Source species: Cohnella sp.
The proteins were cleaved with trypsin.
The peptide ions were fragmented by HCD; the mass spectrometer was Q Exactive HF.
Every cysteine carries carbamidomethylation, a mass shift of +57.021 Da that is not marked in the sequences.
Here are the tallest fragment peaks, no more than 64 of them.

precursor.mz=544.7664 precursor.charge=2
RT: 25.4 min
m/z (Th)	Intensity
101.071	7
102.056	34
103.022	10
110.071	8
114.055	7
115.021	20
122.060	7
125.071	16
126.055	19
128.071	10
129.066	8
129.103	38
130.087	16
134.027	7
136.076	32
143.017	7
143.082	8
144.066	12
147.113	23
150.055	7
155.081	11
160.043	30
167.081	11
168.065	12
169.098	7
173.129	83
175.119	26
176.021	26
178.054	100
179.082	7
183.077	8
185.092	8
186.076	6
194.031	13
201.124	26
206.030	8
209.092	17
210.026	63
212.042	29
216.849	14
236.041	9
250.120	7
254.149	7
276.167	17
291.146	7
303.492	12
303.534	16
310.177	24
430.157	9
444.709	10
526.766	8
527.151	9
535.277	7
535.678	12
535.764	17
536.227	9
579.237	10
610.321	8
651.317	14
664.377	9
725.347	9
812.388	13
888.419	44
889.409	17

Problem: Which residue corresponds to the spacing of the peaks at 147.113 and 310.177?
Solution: Gap of 163.064 observed, consistent with residue mass 163.063 for tyrosine (Y).

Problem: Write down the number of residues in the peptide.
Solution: It contains 9 residues.

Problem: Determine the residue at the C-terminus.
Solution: Lysine, i.e. K.

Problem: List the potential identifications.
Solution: TVYDGKDYK (99%)

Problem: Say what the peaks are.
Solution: y1-H2O at 129.103, y1-NH3 at 130.087, imm Y at 136.076, y1 at 147.113, a2 at 173.129, b2 at 201.124, y2 at 310.177, y7²⁺ at 444.709, precursor-H2O²⁺ at 535.764, y5 at 610.321, y6 at 725.347, y7 at 888.419